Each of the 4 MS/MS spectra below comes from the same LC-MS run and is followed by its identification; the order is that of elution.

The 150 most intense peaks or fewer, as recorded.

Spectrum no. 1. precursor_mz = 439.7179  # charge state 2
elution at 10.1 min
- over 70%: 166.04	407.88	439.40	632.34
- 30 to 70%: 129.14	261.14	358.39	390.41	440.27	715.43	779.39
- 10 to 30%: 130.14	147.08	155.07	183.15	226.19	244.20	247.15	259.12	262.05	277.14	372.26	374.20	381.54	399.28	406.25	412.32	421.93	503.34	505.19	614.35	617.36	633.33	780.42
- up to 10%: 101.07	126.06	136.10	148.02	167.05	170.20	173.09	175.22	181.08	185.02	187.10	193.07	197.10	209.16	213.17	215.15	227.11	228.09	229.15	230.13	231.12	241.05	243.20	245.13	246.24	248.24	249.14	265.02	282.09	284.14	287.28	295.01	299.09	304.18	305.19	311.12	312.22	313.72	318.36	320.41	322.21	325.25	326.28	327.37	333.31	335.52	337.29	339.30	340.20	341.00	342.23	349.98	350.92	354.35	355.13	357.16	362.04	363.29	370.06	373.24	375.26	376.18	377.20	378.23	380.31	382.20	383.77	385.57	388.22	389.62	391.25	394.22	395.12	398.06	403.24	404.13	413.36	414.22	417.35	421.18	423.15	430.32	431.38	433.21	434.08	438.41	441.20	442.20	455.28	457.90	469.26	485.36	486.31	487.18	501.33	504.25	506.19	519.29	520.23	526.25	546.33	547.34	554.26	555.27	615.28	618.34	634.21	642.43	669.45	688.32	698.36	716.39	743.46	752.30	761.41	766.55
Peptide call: VM(+15.99)EELNK [99%]
Theoretical neutral mass: 877.4215 Da | Explained intensity: 29% | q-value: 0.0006 | Protein: Nitrogen regulatory protein P-II (Ccel_0157, B8I4J1) | Order not fixed by the main ion series: none
Labelled peaks:
mz,ion
147.08,y1
261.14,y2
374.20,y3
503.34,y4
632.34,y5
779.39,y6
390.41,y6++
247.15,b2
376.18,b3
505.19,b4
129.14,y1-H2O
614.35,y5-H2O
487.18,b4-H2O
504.25,y4 13C
506.19,b4 13C
633.33,y5 13C
780.42,y6 13C

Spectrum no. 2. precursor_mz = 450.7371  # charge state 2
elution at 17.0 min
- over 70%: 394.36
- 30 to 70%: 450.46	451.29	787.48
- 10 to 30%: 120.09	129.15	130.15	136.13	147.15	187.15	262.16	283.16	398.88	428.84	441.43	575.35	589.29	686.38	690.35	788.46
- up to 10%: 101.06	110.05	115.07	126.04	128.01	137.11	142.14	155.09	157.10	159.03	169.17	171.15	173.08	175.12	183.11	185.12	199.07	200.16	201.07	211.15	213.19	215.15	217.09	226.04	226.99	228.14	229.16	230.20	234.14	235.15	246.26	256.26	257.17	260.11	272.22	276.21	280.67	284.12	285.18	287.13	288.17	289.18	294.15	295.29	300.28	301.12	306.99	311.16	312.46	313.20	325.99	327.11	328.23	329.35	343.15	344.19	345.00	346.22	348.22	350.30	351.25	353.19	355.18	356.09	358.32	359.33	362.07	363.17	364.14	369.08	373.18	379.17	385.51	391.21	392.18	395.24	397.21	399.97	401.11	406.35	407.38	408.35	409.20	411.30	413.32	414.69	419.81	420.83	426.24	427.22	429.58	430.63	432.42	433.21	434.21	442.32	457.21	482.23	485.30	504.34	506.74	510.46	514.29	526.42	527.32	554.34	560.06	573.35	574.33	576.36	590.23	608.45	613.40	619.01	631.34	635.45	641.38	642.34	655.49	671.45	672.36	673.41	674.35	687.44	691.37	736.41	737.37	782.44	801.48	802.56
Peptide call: LPDAIEDK [99%]
Theoretical neutral mass: 899.4600 Da | Explained intensity: 28% | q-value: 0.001 | Protein: Phosphoglucosamine mutase (glmM, B8I0I6) | Order not fixed by the main ion series: none
Labelled peaks:
mz,ion
147.15,y1
262.16,y2
391.21,y3
504.34,y4
575.35,y5
690.35,y6
787.48,y7
394.36,y7++
211.15,b2
397.21,b4
129.15,y1-H2O
672.36,y6-H2O
673.41,y6-NH3
736.41,b7-H2O
576.36,y5 13C
674.35,y6-NH3 13C
691.37,y6 13C
788.46,y7 13C

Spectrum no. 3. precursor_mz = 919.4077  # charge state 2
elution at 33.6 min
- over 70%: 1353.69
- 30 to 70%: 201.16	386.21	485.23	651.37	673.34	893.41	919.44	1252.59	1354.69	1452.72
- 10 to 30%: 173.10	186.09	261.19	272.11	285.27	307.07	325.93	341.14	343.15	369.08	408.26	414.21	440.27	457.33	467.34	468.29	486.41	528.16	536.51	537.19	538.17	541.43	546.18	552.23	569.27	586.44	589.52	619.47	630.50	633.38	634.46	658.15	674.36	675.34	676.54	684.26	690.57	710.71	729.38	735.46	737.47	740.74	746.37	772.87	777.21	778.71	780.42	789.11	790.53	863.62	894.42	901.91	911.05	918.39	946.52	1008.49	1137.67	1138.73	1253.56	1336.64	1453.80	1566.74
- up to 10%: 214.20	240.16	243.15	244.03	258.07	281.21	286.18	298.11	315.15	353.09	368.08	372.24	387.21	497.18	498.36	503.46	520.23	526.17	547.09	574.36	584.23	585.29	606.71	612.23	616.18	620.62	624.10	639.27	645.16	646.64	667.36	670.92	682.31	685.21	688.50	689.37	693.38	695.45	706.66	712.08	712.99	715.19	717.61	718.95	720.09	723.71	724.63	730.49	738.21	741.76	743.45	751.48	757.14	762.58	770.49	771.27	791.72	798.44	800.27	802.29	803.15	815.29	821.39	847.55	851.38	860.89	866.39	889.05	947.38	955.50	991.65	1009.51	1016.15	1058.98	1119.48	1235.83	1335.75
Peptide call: AEANVTDEDLENEFNK [99%]
Theoretical neutral mass: 1836.8014 Da | Explained intensity: 42% | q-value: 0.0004 | Protein: Trigger factor (tig, B8I8F4) | Order not fixed by the main ion series: A1-E2, N15-K16
Labelled peaks:
mz,ion
261.19,y2
408.26,y3
537.19,y4
651.37,y5
780.42,y6
893.41,y7
1008.49,y8
1137.67,y9
1252.59,y10
1353.69,y11
1452.72,y12
1566.74,y13
201.16,b2
272.11,b3
386.21,b4
485.23,b5
586.44,b6
243.15,y2-H2O
520.23,y4-NH3
633.38,y5-H2O
1335.75,y11-H2O
1336.64,y11-NH3
368.08,b4-H2O
467.34,b5-H2O
468.29,b5-NH3
569.27,b6-NH3
684.26,b7-NH3
173.10,a2
457.33,a5
673.34,a7
387.21,b4 13C
486.41,b5 13C
894.42,y7 13C
1009.51,y8 13C
1253.56,y10 13C
1354.69,y11 13C
1453.80,y12 13C

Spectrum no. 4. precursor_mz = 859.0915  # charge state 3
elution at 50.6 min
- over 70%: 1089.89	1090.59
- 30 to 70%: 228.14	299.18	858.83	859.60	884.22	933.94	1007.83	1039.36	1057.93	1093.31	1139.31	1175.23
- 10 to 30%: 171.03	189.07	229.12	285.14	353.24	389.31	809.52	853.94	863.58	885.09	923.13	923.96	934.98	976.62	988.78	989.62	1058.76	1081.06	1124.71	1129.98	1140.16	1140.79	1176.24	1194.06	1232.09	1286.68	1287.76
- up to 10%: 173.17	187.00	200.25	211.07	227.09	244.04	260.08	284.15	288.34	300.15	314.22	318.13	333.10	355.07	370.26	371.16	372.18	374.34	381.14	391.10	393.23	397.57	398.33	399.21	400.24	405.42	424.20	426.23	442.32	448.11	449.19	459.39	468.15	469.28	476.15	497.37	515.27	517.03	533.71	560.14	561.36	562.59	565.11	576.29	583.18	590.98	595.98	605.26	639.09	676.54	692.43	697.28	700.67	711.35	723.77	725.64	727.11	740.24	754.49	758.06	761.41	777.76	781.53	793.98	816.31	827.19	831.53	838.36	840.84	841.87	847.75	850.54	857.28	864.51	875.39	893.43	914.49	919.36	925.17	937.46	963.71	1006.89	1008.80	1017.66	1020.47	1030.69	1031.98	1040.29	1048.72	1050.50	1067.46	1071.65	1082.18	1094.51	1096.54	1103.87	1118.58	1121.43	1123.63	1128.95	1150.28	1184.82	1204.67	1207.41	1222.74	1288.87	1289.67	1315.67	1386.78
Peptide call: LNAVTTMESNEVYFISTVKDGEK [99%]
Theoretical neutral mass: 2574.2523 Da | Explained intensity: 25% | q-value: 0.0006 | Protein: Bacterial Pleckstrin homology domain-containing protein (Ccel_0393, B8I5W1) | Order not fixed by the main ion series: E8-E11, S16-V18, K19-D20, G21-K23
Labelled peaks:
mz,ion
333.10,y3
576.29,y5
863.58,y8
976.62,y9
1123.63,y10
1286.68,y11
923.13,y16++
988.78,y17++
1039.36,y18++
1089.89,y19++
1139.31,y20++
1232.09,y22++
228.14,b2
299.18,b3
398.33,b4
595.98,b11++
1289.67,b12
200.25,a2
864.51,y8 13C
1287.76,y11 13C

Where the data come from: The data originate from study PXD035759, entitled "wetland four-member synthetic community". The sample: organism: Ruminiclostridium cellulolyticum + Desulfovibrio vulgaris + Methanospirillum hungatei + Methanosaeta concilii; strain: H10 + Hildenborough + JF-1 + GP6; material: cells (quad-culture cell pellet); medium: modified VM medium with 10 g/L cellulose. Protease for the digest: trypsin. Data were collected with HCD fragmentation on LTQ Orbitrap Elite. Fragment tolerance: 0.5 m/z.